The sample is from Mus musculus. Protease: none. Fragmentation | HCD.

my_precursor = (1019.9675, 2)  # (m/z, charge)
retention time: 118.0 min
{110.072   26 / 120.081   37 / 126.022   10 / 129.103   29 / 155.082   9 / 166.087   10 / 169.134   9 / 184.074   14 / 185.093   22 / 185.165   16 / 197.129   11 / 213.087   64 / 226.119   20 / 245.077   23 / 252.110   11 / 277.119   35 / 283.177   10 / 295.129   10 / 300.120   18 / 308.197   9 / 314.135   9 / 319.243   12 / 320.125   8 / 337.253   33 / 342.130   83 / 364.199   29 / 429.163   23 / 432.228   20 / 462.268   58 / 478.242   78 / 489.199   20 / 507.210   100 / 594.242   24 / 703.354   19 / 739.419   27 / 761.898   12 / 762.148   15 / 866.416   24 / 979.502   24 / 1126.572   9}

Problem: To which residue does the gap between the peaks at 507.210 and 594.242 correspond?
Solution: The separation is 87.032, consistent with serine (S) at residue mass 87.032.

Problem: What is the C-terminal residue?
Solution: The residue is phenylalanine (F).

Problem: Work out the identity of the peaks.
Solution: 166.09 y(1) +F; 295.13 y(2) +E; 507.21 y(4) +PD; 594.24 y(5) +S; 364.20 b(3) +[+42.0106]-ALH; 478.24 b(4) +N; 703.35 b(6) +PQ; 866.42 b(7) +Y; 979.50 b(8) +I; 1126.57 b(9) +F; 277.12 y(2)-H2O; 489.20 y(4)-H2O; 185.09 internal SP; 213.09 internal PD; 226.12 internal PQ; 245.08 internal DE; 252.11 internal HN; 300.12 internal SPD; 320.13 internal FGD; 342.13 internal PDE; 429.16 internal SPDE; 110.07 immonium H; 120.08 immonium F

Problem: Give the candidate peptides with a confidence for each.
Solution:
* [+42.0106]-ALHNPQYIFGDFSPDEF (prob. 99%)

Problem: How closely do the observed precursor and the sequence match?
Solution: m/z (calc) = 1019.9627; error = +4.7 ppm.

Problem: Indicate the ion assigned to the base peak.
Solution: Identity of m/z 507.210: y(4) - the last 4 residues (PDEF), charge 1+.